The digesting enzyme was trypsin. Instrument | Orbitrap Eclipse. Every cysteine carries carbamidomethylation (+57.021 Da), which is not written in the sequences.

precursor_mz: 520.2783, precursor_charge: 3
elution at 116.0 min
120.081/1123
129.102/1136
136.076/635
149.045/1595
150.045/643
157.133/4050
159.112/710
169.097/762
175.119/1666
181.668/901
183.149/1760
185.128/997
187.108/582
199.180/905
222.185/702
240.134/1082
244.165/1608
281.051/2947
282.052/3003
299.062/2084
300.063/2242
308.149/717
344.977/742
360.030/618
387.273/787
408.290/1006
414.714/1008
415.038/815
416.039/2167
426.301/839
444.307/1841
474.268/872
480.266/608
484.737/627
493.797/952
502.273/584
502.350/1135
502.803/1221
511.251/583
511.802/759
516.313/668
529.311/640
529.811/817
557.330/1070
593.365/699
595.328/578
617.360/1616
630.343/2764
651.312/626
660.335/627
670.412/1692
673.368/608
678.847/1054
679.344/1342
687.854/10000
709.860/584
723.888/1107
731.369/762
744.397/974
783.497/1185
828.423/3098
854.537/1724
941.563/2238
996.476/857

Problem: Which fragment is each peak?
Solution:
175.119: y1 +R
387.273: y3 +VL
516.313: y4 +E
617.360: y5 +T
529.311: y9++
630.343: y11++ +SD
687.854: y12++ +D
744.397: y13++ +L
185.128: b2 +AL
678.847: y12-H2O++
679.344: y12-NH3++
157.133: a2
529.811: y9++ isotope

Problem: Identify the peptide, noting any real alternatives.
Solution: ALDSDRNGLTEVLR
Chance of being right: 99%
Likely interfering peptide: VSALLEALPK [z=2] - b2 187.108, y2 244.165, y5 557.330, y6 670.412, y7 783.497, y8 854.537, y9 941.563